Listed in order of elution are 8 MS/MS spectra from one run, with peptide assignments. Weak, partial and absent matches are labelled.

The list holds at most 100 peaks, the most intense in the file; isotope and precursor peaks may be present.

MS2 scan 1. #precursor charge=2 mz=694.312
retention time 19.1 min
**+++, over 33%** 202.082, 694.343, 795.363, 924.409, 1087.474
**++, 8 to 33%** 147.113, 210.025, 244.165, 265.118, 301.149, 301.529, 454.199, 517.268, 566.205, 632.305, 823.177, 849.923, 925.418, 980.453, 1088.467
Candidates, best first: {"SNVYEYN[+0.9840]NVER": "probable, 90%", "SNVYEYNN[+0.9840]VER": "unlikely, 10%"}
These differ only in where the modification sits.
Precursor neutral mass: 1386.609 Da
What each peak is for the first candidate: 202.082 is b2, 301.149 is b3, 454.199 is y7-NH3²⁺, 517.268 is y4, 632.305 is y5, 795.363 is y6, 924.409 is y7, 925.418 is y7 M+1, 1087.474 is y8

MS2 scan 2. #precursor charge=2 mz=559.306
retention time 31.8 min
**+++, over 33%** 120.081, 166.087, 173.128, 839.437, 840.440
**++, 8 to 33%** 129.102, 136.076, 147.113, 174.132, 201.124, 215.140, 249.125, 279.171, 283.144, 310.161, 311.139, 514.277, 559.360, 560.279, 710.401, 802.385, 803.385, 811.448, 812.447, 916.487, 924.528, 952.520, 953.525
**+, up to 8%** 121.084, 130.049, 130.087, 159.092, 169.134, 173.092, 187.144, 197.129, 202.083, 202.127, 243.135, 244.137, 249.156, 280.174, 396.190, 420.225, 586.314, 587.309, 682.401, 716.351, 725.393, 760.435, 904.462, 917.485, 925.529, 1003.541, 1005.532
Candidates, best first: {"GGSGVRPVELF": "confident, 99%"}
Precursor neutral mass: 1116.597 Da
What each peak is: 120.081 is immonium F, 121.084 is immonium F M+1, 166.087 is y1, 169.134 is internal PV-CO, 197.129 is internal PV, 202.083 is b3, 215.140 is internal EL-CO, 243.135 is internal EL, 249.125 is b6-NH3²⁺, 279.171 is y2, 280.174 is y2 M+1, 420.225 is b9²⁺, 514.277 is b6, 586.314 is y5-H2O, 682.401 is a8, 710.401 is b8, 760.435 is y6, 811.448 is a9, 812.447 is a9 M+1, 839.437 is b9, 840.440 is b9 M+1, 924.528 is a10, 925.529 is a10 M+1, 952.520 is b10, 953.525 is b10 M+1, 1003.541 is y9

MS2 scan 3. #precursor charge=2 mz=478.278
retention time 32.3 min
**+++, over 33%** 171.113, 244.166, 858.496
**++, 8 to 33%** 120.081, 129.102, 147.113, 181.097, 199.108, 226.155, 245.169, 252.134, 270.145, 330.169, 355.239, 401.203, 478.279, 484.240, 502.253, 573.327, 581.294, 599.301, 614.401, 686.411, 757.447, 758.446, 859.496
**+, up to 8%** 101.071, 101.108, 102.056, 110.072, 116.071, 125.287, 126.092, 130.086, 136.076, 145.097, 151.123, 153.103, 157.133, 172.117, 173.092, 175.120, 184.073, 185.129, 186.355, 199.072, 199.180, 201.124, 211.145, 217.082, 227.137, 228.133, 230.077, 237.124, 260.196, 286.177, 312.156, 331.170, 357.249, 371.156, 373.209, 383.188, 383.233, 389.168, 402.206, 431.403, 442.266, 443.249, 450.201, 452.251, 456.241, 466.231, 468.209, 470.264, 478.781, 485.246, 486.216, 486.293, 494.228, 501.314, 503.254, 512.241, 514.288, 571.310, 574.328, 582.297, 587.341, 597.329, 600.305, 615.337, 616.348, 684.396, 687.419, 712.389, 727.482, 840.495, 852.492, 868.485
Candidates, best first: {"PTAISEIPK": "confident, 99%"}
Precursor neutral mass: 954.541 Da
What each peak is: 101.108 is immonium K, 102.056 is immonium E, 129.102 is y1-H2O, 130.086 is y1-NH3, 145.097 is internal TA-CO, 147.113 is y1, 157.133 is internal AI-CO, 171.113 is a2, 172.117 is a2 M+1, 173.092 is internal TA, 181.097 is b2-H2O, 185.129 is internal AI, 199.072 is internal SE-H2O, 199.108 is b2, 201.124 is internal IS, 211.145 is internal IP, 217.082 is internal SE, 226.155 is y2-H2O, 227.137 is y2-NH3, 244.166 is y2, 245.169 is y2 M+1, 252.134 is b3-H2O, 270.145 is b3, 286.177 is internal TAI, 312.156 is internal ISE-H2O, 330.169 is internal ISE, 331.170 is internal ISE M+1, 357.249 is y3, 373.209 is internal TAIS, 383.233 is b4, 401.203 is internal AISE, 402.206 is internal AISE M+1, 442.266 is a5, 443.249 is internal ISEI, 452.251 is b5-H2O, 470.264 is b5, 478.279 is prec²⁺, 478.781 is prec²⁺ M+1, 486.293 is y4, 571.310 is a6, 573.327 is y5, 574.328 is y5 M+1, 581.294 is b6-H2O, 582.297 is b6-H2O M+1, 599.301 is b6, 600.305 is b6 M+1, 684.396 is a7, 686.411 is y6, 687.419 is y6 M+1, 712.389 is b7, 757.447 is y7, 758.446 is y7 M+1, 858.496 is y8, 859.496 is y8 M+1

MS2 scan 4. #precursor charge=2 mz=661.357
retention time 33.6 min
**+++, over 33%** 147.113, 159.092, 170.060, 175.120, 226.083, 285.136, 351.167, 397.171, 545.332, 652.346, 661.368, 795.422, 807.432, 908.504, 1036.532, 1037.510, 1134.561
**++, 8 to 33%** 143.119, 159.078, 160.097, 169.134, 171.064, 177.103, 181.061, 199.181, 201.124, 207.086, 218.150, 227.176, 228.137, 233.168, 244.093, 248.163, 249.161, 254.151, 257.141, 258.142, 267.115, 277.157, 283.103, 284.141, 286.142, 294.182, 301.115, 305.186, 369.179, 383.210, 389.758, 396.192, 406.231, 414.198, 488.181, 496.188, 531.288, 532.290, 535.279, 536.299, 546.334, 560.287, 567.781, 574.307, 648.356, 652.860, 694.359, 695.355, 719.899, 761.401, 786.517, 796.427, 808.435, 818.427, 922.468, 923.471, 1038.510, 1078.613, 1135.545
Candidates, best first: {"QN[+0.9840]GLIFLETSAK": "confident, 98%"}
Precursor neutral mass: 1320.699 Da
What each peak is: 147.113 is y1, 201.124 is y2-NH3, 218.150 is y2, 226.083 is b2-H2O, 244.093 is b2, 283.103 is b3-H2O, 286.142 is internal N[+0.9840]GL, 301.115 is b3, 305.186 is y3, 396.192 is b4-H2O, 397.171 is b4-NH3, 406.231 is y4, 414.198 is b4, 535.279 is y5, 648.356 is y6, 652.346 is prec-H2O²⁺, 795.422 is y7, 796.427 is y7 M+1, 908.504 is y8, 1078.613 is y10

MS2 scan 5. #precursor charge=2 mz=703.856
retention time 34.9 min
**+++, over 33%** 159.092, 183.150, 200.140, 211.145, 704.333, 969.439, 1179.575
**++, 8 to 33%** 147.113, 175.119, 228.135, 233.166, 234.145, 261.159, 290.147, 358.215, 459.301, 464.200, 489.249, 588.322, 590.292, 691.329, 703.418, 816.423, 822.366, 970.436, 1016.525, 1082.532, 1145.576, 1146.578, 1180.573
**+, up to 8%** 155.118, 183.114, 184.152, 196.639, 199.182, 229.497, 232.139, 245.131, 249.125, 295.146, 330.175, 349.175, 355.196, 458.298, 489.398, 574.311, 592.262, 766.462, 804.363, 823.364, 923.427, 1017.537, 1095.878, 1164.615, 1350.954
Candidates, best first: {"NIPLFMVQN[+0.9840]DSK": "confident, 98%"}
Precursor neutral mass: 1405.697 Da
What each peak is: 147.113 is y1, 183.150 is internal IP-CO, 184.152 is internal IP-CO M+1, 200.140 is a2, 211.145 is internal IP, 228.135 is b2, 233.166 is internal LF-CO, 234.145 is y2, 261.159 is internal LF, 349.175 is y3, 358.215 is internal PLF, 464.200 is y4, 588.322 is internal PLFMV, 590.292 is y10²⁺, 592.262 is y5, 691.329 is y6, 804.363 is y7-H2O, 822.366 is y7, 823.364 is y7 M+1, 969.439 is y8, 970.436 is y8 M+1, 1082.532 is y9, 1179.575 is y10, 1180.573 is y10 M+1

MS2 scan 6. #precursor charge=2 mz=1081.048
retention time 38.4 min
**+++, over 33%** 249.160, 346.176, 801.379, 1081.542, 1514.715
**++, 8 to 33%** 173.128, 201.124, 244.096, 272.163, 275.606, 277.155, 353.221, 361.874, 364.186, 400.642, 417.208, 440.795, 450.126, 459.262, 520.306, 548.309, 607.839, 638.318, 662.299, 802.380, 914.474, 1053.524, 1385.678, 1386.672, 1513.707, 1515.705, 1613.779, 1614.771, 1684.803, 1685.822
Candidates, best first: {"YLSIAVEN[+0.9840]DIQIYNFETK": "likely, 75%", "YLSIAVENDIQ[+0.9840]IYNFETK": "unlikely, 10%", "something else": "unlikely, 15%"}
These differ only in where the modification sits.
Precursor neutral mass: 2160.081 Da
What each peak is for the first candidate: 173.128 is internal LS-CO, 201.124 is internal LS, 249.160 is a2, 272.163 is internal SIA, 277.155 is b2, 346.176 is b3-H2O, 364.186 is b3, 459.262 is b4-H2O, 548.309 is b5, 638.318 is y5, 801.379 is y6, 802.380 is y6 M+1, 914.474 is y7, 1385.678 is y11, 1386.672 is y11 M+1, 1514.715 is y12, 1613.779 is y13, 1614.771 is y13 M+1, 1684.803 is y14

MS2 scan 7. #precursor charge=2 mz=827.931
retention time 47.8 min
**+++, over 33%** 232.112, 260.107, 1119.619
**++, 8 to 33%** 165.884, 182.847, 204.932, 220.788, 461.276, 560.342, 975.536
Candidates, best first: {"C[+57.0215]VFEGFIELVNSIK": "probable, 90%"}
Precursor neutral mass: 1653.847 Da
What each peak is: 232.112 is a2, 260.107 is b2, 461.276 is y4, 560.342 is y5, 1119.619 is y10

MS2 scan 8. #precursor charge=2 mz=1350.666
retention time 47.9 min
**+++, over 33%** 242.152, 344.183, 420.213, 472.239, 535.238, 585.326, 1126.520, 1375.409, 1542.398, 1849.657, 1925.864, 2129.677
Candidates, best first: {"TELQLIDITEDGFVSLLYDN[+0.9840]GDTK": "possible, 60%", "something else": "possible, 40%"}
Precursor neutral mass: 2699.317 Da
What each peak is: 242.152 is internal LQ, 344.183 is b3, 420.213 is y4, 472.239 is b4, 535.238 is y5, 585.326 is b5, 1126.520 is y10

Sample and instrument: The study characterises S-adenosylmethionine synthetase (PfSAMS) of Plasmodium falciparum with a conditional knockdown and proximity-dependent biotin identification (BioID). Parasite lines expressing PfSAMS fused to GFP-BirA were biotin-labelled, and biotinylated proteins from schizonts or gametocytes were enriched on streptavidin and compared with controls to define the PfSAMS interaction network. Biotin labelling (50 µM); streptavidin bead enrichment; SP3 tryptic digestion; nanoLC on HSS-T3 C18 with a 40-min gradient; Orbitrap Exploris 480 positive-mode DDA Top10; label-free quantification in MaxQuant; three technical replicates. Conditions of this sample: organism: Plasmodium falciparum; strain: NF54; extract: streptavidin pull-down of biotinylated proteins; method: nanoLC-MS/MS Orbitrap Exploris 480 DDA positive mode. Digestion: trypsin. Method used for fragmentation: HCD.